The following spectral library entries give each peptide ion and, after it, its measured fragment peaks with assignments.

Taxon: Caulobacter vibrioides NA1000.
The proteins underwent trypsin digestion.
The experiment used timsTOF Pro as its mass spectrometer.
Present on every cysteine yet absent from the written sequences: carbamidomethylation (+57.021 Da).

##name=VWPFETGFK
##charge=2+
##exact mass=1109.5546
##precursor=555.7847
mz	RA	label
825.414	999	y7
728.359	155	y6
581.295	117	y5
452.248	113	y4
258.160	95	a2
651.311	64
286.155	58	b2
807.404	44	y7-H2O
351.203	40	y3
994.468	37	y8-NH3
679.307	36	int PFETGF
374.168	34
532.239	31	int PFETG
661.300	30
475.216	27	int PFET
514.232	24
563.278	22	y5-H2O
277.120	16	int FE
1111.641	15
738.344	14
506.249	13	y8++
262.156	12
389.185	12
386.188	12
486.224	12
825.384	12
808.385	11	y7-NH3
413.036	10
$$$$
Match probability: 99%